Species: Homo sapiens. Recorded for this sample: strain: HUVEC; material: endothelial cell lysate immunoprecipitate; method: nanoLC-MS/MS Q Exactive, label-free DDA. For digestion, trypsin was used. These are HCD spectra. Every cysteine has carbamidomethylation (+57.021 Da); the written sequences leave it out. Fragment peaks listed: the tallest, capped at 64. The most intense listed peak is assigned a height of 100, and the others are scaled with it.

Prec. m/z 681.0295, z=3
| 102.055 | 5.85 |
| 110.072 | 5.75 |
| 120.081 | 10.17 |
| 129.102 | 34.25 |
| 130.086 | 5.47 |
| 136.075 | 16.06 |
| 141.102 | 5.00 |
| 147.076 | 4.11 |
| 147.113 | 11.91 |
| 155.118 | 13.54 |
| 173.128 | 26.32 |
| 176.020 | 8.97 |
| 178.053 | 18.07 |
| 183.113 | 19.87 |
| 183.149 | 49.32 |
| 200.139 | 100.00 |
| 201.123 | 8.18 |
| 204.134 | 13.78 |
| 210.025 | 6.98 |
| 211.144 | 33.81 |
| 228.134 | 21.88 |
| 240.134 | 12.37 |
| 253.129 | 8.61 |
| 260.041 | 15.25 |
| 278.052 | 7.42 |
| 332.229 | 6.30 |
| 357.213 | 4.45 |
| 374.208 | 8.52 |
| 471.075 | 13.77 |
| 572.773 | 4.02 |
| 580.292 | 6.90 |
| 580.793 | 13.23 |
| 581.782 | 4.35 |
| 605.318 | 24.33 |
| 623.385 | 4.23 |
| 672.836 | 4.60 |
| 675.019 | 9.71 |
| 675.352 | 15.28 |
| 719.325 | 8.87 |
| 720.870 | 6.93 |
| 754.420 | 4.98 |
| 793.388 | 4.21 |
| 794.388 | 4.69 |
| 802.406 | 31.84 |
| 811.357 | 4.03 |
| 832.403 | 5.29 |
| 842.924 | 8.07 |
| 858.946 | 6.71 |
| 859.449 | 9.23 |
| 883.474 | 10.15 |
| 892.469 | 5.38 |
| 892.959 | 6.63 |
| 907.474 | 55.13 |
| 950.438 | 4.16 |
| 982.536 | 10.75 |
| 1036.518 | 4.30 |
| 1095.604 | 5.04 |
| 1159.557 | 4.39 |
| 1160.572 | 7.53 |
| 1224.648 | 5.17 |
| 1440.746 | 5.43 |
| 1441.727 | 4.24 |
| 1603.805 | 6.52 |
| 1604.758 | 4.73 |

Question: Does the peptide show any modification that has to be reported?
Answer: Negative.

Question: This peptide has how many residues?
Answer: Residue count: 17.

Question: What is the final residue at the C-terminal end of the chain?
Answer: Lysine, K.

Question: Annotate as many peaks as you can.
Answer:
147.113 → y1
332.229 → y3
623.385 → y5
754.420 → y6
883.474 → y7
982.536 → y8
1224.648 → y10
1440.746 → y12
720.870 → y12(2+)
1603.805 → y13
802.406 → y13(2+)
858.946 → y14(2+)
907.474 → y15(2+)
605.318 → y15(3+)
228.134 → b2
129.102 → y1-18
130.086 → y1-17
793.388 → y13-18(2+)
200.139 → a2
675.019 → parent-18(3+)
675.352 → parent-17(3+)
183.149 → int LP-28
211.144 → int LP
374.208 → int PIY
719.325 → int PIYSEE
102.055 → imm E
136.075 → imm Y
859.449 → y14(2+) M+1

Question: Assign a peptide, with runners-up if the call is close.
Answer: NLPIYSEEIVEMYKGKK, 99%